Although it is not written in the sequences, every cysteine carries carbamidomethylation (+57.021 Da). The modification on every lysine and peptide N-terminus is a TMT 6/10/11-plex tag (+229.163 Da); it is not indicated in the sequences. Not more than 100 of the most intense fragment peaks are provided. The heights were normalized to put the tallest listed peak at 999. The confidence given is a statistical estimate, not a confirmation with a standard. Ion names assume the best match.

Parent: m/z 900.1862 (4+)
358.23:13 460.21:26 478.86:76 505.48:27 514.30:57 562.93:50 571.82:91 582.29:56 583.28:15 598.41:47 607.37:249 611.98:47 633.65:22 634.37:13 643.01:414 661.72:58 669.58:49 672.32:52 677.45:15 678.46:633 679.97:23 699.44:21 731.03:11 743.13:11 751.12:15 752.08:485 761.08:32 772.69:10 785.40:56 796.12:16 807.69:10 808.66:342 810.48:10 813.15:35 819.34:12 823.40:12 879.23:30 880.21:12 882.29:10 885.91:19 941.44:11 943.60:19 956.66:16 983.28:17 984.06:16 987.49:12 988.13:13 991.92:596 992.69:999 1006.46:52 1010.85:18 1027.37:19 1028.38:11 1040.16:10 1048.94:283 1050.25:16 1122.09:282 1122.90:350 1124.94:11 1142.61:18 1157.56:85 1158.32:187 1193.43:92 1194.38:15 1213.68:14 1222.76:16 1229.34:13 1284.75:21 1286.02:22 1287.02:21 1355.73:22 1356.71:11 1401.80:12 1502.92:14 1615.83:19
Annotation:
b2 460.21
b7^2 478.86
b8^2 514.30
b9^2 571.82
y4 582.29
y4 M+1 583.28
b10^2 607.37
y8^2 611.98
b11^2 643.01
y15^3 661.72
y9^2 669.58
b4 672.32
b12^2 678.46
y16^3 699.44
b13^2 752.08
b5 785.40
b14^2 808.66
y12^2 813.15
y15^2 991.92
y16^2 1048.94
y17^2 or b20-18^2 1122.09
y18^2 1157.56
y19^2 1193.43
b11 1284.75
b12 1355.73
b12 M+1 1356.71
Peptide call: DDPDLNGADAAAFLPNFGDDDPDAKPFYR [secure]
Mods: only the fixed ones; Chemical formula: C155[13C]8H235N37[15N]2O53; Monoisotopic mass: 3596.7102 Da; Error: +1.5 ppm; Explained intensity: 64%; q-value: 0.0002; Species: Paratrimastix pyriformis; Observed mass: 3596.716 Da

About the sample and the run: The biological source of the sample is Paratrimastix pyriformis. The sample: material: cells; tmt channels: differential centrifugation subcellular fractions (LOPIT). The protein sample was treated with trypsin for digestion. Run on Orbitrap Fusion, fragmented with CID. Fragment masses are of low resolution, good to about 0.5 m/z.